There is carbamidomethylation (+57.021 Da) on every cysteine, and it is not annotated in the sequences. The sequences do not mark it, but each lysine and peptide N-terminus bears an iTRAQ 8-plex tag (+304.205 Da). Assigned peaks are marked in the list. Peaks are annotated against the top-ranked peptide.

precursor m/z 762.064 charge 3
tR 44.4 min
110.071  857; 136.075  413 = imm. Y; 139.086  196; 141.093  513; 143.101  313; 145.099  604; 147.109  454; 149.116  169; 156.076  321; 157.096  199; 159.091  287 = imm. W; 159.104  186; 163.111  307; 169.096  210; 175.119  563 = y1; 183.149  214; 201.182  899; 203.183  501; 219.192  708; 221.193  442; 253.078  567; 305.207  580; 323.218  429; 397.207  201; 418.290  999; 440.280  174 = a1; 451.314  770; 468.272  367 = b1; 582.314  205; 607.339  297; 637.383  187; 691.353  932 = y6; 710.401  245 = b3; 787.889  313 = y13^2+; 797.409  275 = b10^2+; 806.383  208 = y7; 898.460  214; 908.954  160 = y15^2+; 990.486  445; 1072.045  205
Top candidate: YLEVRPETWN[Deamidated]SNIAMR (low, 55%)

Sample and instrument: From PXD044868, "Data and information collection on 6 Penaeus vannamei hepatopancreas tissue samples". Sample from Penaeus vannamei. Recorded for this sample: material: hepatopancreas; treatment: white spot syndrome virus infection; time: 12 h post infection. The proteins were cleaved with trypsin. Mass spectrometer: Q Exactive HF.